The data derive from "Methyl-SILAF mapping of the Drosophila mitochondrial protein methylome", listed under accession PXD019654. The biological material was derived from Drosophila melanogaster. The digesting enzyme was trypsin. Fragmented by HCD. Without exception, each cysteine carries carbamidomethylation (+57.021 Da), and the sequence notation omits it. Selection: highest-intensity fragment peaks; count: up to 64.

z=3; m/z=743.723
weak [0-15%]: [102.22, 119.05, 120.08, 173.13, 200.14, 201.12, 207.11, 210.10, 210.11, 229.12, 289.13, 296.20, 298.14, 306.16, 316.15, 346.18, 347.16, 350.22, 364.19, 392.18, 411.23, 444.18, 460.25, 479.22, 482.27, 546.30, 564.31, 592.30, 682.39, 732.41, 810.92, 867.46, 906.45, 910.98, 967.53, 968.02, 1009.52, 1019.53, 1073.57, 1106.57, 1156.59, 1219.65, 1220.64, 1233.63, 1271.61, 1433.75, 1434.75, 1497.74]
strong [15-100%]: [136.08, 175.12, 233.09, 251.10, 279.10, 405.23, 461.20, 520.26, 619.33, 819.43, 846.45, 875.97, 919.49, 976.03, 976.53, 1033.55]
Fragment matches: y1 = 175.12; y2 = 306.16; y3 = 405.23; y4 = 520.26; y5 = 619.33; y6 = 732.41; y7 = 846.45; y8 = 1009.52; y9 = 1156.59; y10 = 1271.61; y13(2+) = 819.43; y14(2+) = 875.97; y15(2+) = 919.49; y16(2+) = 976.03; y17(2+) = 1033.55; b2 = 279.10; b3 = 392.18; b4 = 479.22; b5 = 592.30; b9 = 1073.57; b10 = 1220.64; b12 = 1497.74; y2-NH3 = 289.13; y13-NH3(2+) = 810.92; y14-NH3(2+) = 867.46; y15-NH3(2+) = 910.98; y16-NH3(2+) = 967.53; b4-H2O = 461.20; a2 = 251.10; a3 = 364.19; a5 = 564.31; int(IS-CO) = 173.13; int(IS) = 201.12; int(DI) = 229.12; int(DIS-H2O) = 298.14; int(DIS) = 316.15; int(PLRD) = 482.27; immonium F = 120.08; immonium Y = 136.08; y16-NH3(2+) M+1 = 968.02; y16(2+) M+1 = 976.53
Interpretation: YDISLPLRDFYNIVDVMR
Confidence: near certain, 99%
Calculated mass: 2228.1300 Da
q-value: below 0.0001
Neutral mass: 2228.147 Da
Order not fixed by the main ion series: P6-R8